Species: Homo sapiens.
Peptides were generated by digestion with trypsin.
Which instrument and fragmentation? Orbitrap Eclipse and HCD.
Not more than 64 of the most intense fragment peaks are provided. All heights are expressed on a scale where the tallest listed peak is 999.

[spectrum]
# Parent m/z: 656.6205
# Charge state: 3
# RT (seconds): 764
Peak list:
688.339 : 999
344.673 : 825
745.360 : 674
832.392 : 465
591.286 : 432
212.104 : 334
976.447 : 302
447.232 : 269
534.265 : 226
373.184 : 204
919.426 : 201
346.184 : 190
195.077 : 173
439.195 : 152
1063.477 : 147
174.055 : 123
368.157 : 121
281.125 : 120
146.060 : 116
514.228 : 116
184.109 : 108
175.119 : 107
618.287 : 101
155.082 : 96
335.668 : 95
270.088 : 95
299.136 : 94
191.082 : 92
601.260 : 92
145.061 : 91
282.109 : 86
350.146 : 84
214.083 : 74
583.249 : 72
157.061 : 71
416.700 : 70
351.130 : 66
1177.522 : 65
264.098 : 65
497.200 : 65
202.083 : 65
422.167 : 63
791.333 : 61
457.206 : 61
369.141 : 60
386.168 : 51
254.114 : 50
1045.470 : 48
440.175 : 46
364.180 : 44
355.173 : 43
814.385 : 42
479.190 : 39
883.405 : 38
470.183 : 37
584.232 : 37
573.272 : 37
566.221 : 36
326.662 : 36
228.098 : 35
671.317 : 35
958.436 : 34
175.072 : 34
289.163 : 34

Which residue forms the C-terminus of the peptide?
It is arginine (R).

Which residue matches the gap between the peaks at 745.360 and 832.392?
That is a gap of 87.032, so it matches serine (S) (residue mass 87.032).

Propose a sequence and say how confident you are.
NPSSAGSW(+3.99)NSGSSGPGSTGNR
Confidence in the match: 0.90

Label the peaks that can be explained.
688.339 = y7+, 344.673 = y7++, 745.360 = y8+, 832.392 = y9+, 591.286 = y6+, 212.104 = b2+, 976.447 = y11+, 447.232 = y4+, 534.265 = y5+, 373.184 = y8++, 919.426 = y10+, 346.184 = y3+, 195.077 = b2-NH3+, 439.195 = b5-H2O+, 1063.477 = y12+, 368.157 = b4-H2O+, 281.125 = b3-H2O+, 514.228 = b6+, 184.109 = a2+, 175.119 = y1+, 155.082 = int(GP), 335.668 = y7-H2O++, 299.136 = b3+, 601.260 = b7+, 145.061 = int(GS), 282.109 = b3-NH3+, 583.249 = b7-H2O+, 157.061 = int(SS-H2O), 416.700 = y9++, 1177.522 = y13+, 497.200 = b6-NH3+, 202.083 = int(NS), 791.333 = b8+, 457.206 = b5+, 369.141 = b4-NH3+, 386.168 = b4+, 1045.470 = y12-H2O+, 440.175 = b5-NH3+, 364.180 = y8-H2O++, 814.385 = y9-H2O+, 479.190 = int(SW(+3.99)NS), 584.232 = b7-NH3+, 573.272 = y6-H2O+, 671.317 = y7-NH3+, 958.436 = y11-H2O+, 175.072 = int(SS), 289.163 = y2+

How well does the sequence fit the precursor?
By calculation the m/z is 656.6195, which means an error of +1.6 ppm.

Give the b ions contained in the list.
b2, b3, b4, b5, b6, b7 and b8.

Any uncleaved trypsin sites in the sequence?
The peptide contains none.

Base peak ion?
The peak at m/z 688.339 comes from y7+, that is, the last 7 residues (PGSTGNR), charge 1+.